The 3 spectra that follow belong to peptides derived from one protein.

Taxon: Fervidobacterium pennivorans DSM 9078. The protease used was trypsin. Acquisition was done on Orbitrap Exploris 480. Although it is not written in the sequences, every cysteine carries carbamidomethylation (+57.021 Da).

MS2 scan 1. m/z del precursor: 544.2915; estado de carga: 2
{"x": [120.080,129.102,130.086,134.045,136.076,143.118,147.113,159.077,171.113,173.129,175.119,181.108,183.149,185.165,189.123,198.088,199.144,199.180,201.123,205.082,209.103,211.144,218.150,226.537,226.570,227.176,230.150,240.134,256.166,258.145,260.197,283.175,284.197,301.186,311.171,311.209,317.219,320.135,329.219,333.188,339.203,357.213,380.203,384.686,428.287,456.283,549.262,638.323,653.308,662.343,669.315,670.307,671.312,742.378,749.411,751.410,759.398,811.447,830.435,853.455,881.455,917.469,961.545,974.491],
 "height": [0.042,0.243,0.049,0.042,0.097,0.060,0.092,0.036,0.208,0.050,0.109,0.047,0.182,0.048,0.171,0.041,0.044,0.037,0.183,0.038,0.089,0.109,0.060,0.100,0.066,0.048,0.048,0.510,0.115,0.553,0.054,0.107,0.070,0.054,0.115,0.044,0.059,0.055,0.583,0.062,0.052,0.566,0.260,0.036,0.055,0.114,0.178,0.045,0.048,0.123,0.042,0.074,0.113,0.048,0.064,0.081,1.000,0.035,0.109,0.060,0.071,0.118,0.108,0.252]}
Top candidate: LGSAPLSEGTR
Assignment confidence: 99%
Alternatives: none in contention
Marked peaks:
a2: 143.118
internal SA: 159.077
b2: 171.113
internal LS-CO: 173.129
y1: 175.119
internal PL-CO: 183.149
internal LS: 201.123
internal PL: 211.144
a3: 230.150
b3-H2O: 240.134
b3: 258.145
b4-H2O: 311.171
y3: 333.188
y7++: 380.203
y5: 549.262
y6: 662.343
y7-NH3: 742.378
y7: 759.398
y8: 830.435
y9: 917.469
y10: 974.491

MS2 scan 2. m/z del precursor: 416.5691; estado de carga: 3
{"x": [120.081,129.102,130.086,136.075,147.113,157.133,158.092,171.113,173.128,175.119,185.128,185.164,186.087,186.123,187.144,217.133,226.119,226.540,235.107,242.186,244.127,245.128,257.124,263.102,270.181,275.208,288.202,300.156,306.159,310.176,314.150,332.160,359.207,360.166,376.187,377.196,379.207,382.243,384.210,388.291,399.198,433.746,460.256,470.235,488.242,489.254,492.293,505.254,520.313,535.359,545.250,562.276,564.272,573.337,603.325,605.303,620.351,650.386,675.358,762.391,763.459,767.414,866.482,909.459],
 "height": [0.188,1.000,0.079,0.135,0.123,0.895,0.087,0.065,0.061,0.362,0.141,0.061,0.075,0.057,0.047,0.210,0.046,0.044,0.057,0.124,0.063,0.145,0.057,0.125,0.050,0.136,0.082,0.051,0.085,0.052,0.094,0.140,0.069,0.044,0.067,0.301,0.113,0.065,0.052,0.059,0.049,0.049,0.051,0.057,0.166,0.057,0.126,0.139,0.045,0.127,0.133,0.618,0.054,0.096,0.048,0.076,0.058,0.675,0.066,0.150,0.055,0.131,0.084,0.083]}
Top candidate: IKPFSIGQAMR
Assignment confidence: 99%
Alternatives: none in contention
Marked peaks:
imm. F: 120.081
y1-NH3: 158.092
y1: 175.119
b2: 242.186
internal GQA: 257.124
y2: 306.159
internal PFS-H2O: 314.150
internal PFS: 332.160
y3-NH3: 360.166
y3: 377.196
internal KPFS: 460.256
y4: 505.254
y5-NH3: 545.250
y5: 562.276
b5: 573.337
y6: 675.358
y7: 762.391
y8: 909.459

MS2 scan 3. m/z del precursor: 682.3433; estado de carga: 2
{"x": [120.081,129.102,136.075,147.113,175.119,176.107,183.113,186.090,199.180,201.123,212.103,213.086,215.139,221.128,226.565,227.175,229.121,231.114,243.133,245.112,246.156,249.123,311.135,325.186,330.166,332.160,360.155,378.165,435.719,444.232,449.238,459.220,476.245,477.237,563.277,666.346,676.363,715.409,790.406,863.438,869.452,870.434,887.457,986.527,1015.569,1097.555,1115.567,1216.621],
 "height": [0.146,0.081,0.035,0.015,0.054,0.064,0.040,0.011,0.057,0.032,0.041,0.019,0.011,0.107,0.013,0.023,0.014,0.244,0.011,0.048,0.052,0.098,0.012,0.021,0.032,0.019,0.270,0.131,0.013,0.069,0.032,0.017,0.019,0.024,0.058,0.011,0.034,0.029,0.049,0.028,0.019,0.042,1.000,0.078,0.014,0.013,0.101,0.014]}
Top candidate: FTEVPNLSTEAR
Assignment confidence: 99%
Alternatives: none in contention
Marked peaks:
imm. F: 120.081
y1: 175.119
internal LS-H2O: 183.113
internal LS: 201.123
internal PN: 212.103
a2: 221.128
b2-H2O: 231.114
y2: 246.156
b2: 249.123
internal PNL: 325.186
internal TEV: 330.166
b3-H2O: 360.155
b3: 378.165
y8-NH3++: 435.719
y8++: 444.232
a4: 449.238
b4-H2O: 459.220
y4: 476.245
b4: 477.237
y5: 563.277
y6: 676.363
y7: 790.406
y8-H2O: 869.452
b8-H2O: 870.434
y8: 887.457
y9: 986.527
y10-H2O: 1097.555
y10: 1115.567
y11: 1216.621

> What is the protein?
tRNA uridine 5-carboxymethylaminomethyl modification enzyme MnmG (mnmG, H9UET2).

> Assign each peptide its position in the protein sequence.
LGSAPLSEGTR (510-520), FTEVPNLSTEAR (585-596), IKPFSIGQAMR (602-612).

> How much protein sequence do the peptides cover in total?
Sequence coverage is 5% (34 of 631 residues).